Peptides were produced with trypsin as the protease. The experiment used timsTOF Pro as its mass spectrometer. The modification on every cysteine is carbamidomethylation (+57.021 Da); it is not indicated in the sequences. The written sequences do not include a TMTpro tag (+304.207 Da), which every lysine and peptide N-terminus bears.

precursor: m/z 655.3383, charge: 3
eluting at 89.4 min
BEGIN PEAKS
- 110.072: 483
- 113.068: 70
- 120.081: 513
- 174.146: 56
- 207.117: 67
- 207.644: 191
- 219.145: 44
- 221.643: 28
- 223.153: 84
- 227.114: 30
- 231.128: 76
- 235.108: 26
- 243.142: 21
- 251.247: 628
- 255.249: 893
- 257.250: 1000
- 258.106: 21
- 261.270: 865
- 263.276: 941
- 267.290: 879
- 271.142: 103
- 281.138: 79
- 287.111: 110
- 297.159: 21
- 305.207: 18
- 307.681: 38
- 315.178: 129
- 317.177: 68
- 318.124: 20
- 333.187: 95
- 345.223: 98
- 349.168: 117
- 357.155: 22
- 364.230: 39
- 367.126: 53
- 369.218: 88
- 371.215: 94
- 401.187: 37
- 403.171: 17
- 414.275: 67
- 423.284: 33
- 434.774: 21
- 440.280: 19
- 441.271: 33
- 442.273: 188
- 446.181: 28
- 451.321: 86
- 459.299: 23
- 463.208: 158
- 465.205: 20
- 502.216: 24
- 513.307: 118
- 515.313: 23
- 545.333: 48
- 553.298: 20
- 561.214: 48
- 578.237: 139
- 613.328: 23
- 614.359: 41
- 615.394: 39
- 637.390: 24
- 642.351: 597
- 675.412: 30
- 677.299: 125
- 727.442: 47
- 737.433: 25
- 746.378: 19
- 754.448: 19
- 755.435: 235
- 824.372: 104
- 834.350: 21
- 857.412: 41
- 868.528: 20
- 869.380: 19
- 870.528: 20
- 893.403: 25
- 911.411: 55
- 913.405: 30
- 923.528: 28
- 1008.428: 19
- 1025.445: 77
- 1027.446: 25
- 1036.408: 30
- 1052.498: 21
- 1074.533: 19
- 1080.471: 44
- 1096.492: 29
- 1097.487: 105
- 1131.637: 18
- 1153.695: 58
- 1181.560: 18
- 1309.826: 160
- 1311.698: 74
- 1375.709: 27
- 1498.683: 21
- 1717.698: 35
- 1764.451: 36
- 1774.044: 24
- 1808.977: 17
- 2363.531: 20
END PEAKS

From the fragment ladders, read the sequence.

The precursor's neutral mass is 1962.993 Da, given m/z 655.3383 and charge 3+.

y ions in order from the C-terminus, measured from water plus a proton (19.018):
y 463.208: +444.190 = a gap, left open
y 578.237: +115.029 = D
y 677.299: +99.062 = V
y 824.372: +147.073 = F
y 911.411: +87.039 = S
y 1025.445: +114.034 = N
y 1096.492: +71.047 = A
From the final y ion to the full peptide (MH+): 867.51 = a gap, left open

From the N-terminus, the b series, with one proton (1.007) as its origin:
b1 442.273: +441.266 = H with the terminal +304.21
b2 513.307: +71.034 = A
b3 642.351: +129.044 = E
b4 755.435: +113.084 = L/I
b5 868.528: +113.093 = L/I

The steps fix HAELLANSFVD(444.190 Da), where a mass stands for residues that they leave open. Leu and Ile weigh the same, so both are written L.

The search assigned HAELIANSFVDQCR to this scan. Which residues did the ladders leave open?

- QC(cam)R: calculated 444.190, observed 444.190
The peptide's calculated mass is 1962.991 Da.

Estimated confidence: 99%
What each peak is: y3 (463.208); y4 (578.237); y5 (677.299); y6 (824.372); y7 (911.411); y8 (1025.445); y9 (1096.492); b1 (442.273); b1++ (221.643); b2 (513.307); b3 (642.351); b4 (755.435); b5 (868.528); y2-NH3 (318.124); y3-NH3 (446.181); y4-NH3 (561.214); y7-H2O (893.403); y8-NH3 (1008.428); b4-H2O (737.433); b4-H2O++ (369.218); a1 (414.275); a3 (614.359); a4 (727.442); imm H (110.072); imm F (120.081)